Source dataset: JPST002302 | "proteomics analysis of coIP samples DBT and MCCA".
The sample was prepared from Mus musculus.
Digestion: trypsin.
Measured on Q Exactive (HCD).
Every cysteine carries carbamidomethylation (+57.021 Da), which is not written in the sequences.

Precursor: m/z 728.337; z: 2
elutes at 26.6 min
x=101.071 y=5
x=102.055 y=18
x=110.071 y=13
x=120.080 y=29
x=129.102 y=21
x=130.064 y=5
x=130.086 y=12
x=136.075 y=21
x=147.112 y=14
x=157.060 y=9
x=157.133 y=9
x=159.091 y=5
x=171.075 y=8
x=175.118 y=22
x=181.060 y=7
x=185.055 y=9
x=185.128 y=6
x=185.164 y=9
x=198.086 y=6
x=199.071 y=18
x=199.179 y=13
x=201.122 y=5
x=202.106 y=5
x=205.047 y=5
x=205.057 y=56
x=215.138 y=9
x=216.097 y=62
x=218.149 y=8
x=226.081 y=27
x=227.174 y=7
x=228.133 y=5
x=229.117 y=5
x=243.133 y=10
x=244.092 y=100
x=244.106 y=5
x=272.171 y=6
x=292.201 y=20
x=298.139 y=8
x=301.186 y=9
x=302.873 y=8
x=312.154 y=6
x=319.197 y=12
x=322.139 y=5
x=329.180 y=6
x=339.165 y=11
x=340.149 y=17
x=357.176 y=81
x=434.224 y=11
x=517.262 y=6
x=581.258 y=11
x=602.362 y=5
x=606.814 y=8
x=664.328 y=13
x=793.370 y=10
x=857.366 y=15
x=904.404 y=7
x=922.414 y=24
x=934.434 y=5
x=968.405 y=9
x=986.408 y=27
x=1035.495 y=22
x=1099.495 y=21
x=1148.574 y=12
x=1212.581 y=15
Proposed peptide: NELLEEFM(+15.99)DTAK (firm, 99%)
Modified residues: oxidation on M8
Elemental formula: C62H98N14O24S
Matched intensity: 68%
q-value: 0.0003
Source protein: Small ribosomal subunit protein mS39 (Ptcd3, Q14C51)
Protein positions: 608-619
Taxon: Mus musculus
Neutral mass: 1454.659 Da
Assigned peaks:
x=101.071 y=5 = unknown
x=102.055 y=18 = E immonium
x=110.071 y=13 = unknown
x=120.080 y=29 = F immonium
x=129.102 y=21 = y1-H2O
x=130.064 y=5 = unknown
x=130.086 y=12 = y1-NH3
x=136.075 y=21 = unknown
x=147.112 y=14 = y1
x=157.060 y=9 = unknown
x=157.133 y=9 = unknown
x=159.091 y=5 = unknown
x=171.075 y=8 = unknown
x=175.118 y=22 = unknown
x=181.060 y=7 = unknown
x=185.055 y=9 = unknown
x=185.128 y=6 = unknown
x=185.164 y=9 = unknown
x=198.086 y=6 = unknown
x=199.071 y=18 = unknown
x=199.179 y=13 = int. LL-CO
x=201.122 y=5 = y2-NH3
x=202.106 y=5 = unknown
x=205.047 y=5 = unknown
x=205.057 y=56 = unknown
x=215.138 y=9 = int. EL-CO
x=216.097 y=62 = a2
x=218.149 y=8 = y2
x=226.081 y=27 = b2-H2O
x=227.174 y=7 = int. LL
x=228.133 y=5 = unknown
x=229.117 y=5 = unknown
x=243.133 y=10 = int. EL
x=244.092 y=100 = b2
x=244.106 y=5 = unknown
x=272.171 y=6 = unknown
x=292.201 y=20 = unknown
x=298.139 y=8 = unknown
x=301.186 y=9 = y3-H2O
x=302.873 y=8 = unknown
x=312.154 y=6 = unknown
x=319.197 y=12 = y3
x=322.139 y=5 = unknown
x=329.180 y=6 = a3
x=339.165 y=11 = b3-H2O
x=340.149 y=17 = b3-NH3
x=357.176 y=81 = b3
x=434.224 y=11 = y4
x=517.262 y=6 = y5-CH4SO
x=581.258 y=11 = y5
x=602.362 y=5 = unknown
x=606.814 y=8 = unknown
x=664.328 y=13 = y6-CH4SO
x=793.370 y=10 = y7-CH4SO
x=857.366 y=15 = y7
x=904.404 y=7 = unknown
x=922.414 y=24 = y8-CH4SO
x=934.434 y=5 = unknown
x=968.405 y=9 = y8-H2O
x=986.408 y=27 = y8
x=1035.495 y=22 = y9-CH4SO
x=1099.495 y=21 = y9
x=1148.574 y=12 = y10-CH4SO
x=1212.581 y=15 = y10